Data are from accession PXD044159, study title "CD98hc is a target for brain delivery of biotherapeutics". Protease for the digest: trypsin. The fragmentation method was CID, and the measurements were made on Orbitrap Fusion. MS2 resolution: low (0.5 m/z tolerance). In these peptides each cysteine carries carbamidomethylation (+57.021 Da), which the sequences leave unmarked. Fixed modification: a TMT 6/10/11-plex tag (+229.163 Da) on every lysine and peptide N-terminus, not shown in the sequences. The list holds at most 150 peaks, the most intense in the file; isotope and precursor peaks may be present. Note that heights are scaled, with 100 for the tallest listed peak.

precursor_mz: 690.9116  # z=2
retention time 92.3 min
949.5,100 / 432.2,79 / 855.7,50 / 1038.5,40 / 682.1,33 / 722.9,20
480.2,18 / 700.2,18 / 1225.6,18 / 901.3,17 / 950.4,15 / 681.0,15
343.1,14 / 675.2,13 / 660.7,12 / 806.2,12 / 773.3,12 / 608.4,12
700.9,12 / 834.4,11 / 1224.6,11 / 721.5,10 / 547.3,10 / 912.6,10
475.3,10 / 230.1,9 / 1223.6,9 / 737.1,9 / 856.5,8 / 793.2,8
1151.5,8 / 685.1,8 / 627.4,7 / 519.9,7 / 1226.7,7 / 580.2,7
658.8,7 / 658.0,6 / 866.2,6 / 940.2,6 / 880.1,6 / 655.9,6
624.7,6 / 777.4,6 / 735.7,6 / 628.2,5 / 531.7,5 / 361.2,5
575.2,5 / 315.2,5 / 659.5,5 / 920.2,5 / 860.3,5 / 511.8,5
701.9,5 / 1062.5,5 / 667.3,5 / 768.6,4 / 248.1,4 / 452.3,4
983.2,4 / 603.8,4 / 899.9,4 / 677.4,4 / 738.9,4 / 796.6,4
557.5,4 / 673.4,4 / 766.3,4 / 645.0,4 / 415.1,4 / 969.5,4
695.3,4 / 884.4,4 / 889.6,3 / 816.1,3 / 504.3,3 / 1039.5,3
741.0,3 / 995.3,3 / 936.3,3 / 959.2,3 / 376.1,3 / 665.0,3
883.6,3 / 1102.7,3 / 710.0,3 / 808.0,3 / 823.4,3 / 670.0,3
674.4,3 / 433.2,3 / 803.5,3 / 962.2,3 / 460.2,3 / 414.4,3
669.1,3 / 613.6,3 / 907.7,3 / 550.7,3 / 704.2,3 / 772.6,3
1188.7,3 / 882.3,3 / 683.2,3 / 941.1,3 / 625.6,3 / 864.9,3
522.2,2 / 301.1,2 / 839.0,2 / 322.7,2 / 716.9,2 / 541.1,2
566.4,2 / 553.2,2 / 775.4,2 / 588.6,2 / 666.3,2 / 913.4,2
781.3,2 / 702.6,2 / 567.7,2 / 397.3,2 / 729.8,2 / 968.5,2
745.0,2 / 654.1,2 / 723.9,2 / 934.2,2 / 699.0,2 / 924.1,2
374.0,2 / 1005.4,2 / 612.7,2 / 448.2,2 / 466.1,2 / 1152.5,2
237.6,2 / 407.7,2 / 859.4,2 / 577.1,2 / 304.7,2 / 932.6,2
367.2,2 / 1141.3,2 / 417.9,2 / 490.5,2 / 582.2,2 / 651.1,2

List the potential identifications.
LHQLLDLSGR
Assignment confidence: firm, 99%
Alternative assignments: n/a

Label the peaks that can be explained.
a1 at 315.2, b1 at 343.1, y4 at 432.2, y4 isotope at 433.2, a2 at 452.3, b6++ at 475.3, b2 at 480.2, y5 at 547.3, b3 at 608.4, parent-H2O++ at 682.1, b4 at 721.5, y7 at 773.3, b5 at 834.4, y8 at 901.3, b6 at 949.5, b6 isotope at 950.4, y9 at 1038.5, y9 isotope at 1039.5, b7 at 1062.5, b9-H2O at 1188.7

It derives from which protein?
Heat shock 70 kDa protein 12B (HSPA12B, Q96MM6), residues 255 to 264.

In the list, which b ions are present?
b1, b2, b3, b4, b5, b6 and b7.

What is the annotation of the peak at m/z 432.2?
For m/z 432.2, the assignment is y4: the last 4 residues (LSGR), charge 1+.

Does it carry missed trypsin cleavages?
No, none.